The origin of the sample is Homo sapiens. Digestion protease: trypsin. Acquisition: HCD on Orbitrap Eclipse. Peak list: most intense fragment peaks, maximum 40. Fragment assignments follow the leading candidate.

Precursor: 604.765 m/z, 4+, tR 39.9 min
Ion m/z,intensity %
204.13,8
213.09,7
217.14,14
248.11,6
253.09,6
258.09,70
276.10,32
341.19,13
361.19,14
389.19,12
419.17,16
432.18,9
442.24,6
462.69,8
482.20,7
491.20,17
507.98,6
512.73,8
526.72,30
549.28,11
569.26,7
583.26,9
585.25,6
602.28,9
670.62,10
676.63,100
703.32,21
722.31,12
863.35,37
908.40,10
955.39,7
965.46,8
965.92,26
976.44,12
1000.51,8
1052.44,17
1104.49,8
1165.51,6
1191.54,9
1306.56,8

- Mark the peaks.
  204.13 is y2, 341.19 is y3, 442.24 is y4, 602.28 is y5, 703.32 is y6, 863.35 is y7, 432.18 is y7++, 976.44 is y8, 1104.49 is y10, 1191.54 is y11, 1306.56 is y12, 722.31 is y13++, 908.40 is y17++, 965.92 is y18++, 676.63 is y19+++, 276.10 is b3, 389.19 is b4, 585.25 is y5-NH3, 258.09 is b3-H2O, 583.26 is b6-H2O, 248.11 is a3, 361.19 is a4, 213.09 is int(PN(+0.98)), 253.09 is int(HD)

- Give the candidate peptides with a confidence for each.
  GSMIPN(+0.98)GESVHDSGAIC(+57.02)TC(+57.02)THGK
ID confidence: 95%